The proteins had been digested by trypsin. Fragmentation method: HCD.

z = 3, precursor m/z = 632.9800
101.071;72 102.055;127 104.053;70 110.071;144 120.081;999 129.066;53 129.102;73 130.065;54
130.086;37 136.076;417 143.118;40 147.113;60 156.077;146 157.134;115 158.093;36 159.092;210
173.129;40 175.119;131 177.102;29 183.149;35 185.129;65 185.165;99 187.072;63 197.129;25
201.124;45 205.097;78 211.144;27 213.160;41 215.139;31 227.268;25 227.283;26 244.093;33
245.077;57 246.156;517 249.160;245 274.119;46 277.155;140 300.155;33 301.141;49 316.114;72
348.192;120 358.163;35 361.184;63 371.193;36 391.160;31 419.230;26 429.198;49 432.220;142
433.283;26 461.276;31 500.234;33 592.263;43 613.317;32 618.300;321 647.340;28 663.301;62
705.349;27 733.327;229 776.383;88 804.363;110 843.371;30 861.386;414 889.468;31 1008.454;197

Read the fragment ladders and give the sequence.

The precursor sits at m/z 632.9800 with charge 3+, so the neutral mass is 1895.918 Da.

The y series goes from the C-terminus, and its starting value is water plus a proton (19.018):
y1 175.119: +156.101 = R
y2 246.156: +71.037 = A
y3 361.184: +115.028 = D
y4 432.220: +71.036 = A
y5 618.300: +186.080 = W
y6 733.327: +115.027 = D
y7 804.363: +71.036 = A
y8 861.386: +57.023 = G
y9 1008.454: +147.068 = F
MH+ - last y ion: 888.47 = a gap (residues unknown)

The b series goes from the N-terminus, and its starting value is a proton (1.007):
b2 277.155: +276.148 = maybe L/I + Y; order not shown
b3 348.192: +71.037 = A
b4 461.276: +113.084 = L/I
b 647.340: +186.064 = maybe W, or A + D, or E + G; order not shown
b 776.383: +129.043 = E
b 889.468: +113.085 = L/I

Partial sequence: [276.148]AL[186.064]ELFGADWADAR. Each L may be isoleucine.

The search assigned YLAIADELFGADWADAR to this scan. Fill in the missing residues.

YL accounts for the 276.148 gap (calc. 276.147).
AD accounts for the 186.064 gap (calc. 186.064).
Calculated mass 1895.905 Da; observed 1895.918 Da.

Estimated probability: 99%
Peak labels:
  101.071 internal GA-CO
  102.055 imm. E
  120.081 imm. F
  129.066 internal GA
  136.076 imm. Y
  157.134 internal LA-CO
  158.093 y1-NH3
  159.092 imm. W
  175.119 y1
  177.102 internal FG-CO
  185.129 internal LA
  187.072 internal AD
  205.097 internal FG
  244.093 internal GAD
  245.077 internal DE
  246.156 y2
  249.160 a2
  277.155 b2
  300.155 internal IAD
  301.141 y5-NH3²⁺
  316.114 internal ADE
  348.192 b3
  358.163 y6-H2O²⁺
  361.184 y3
  371.193 internal AIAD
  391.160 internal FGAD
  429.198 internal IADE
  432.220 y4
  433.283 a4
  461.276 b4
  618.300 y5
  647.340 b6
  733.327 y6
  776.383 b7
  804.363 y7
  843.371 y8-H2O
  861.386 y8
  889.468 b8
  1008.454 y9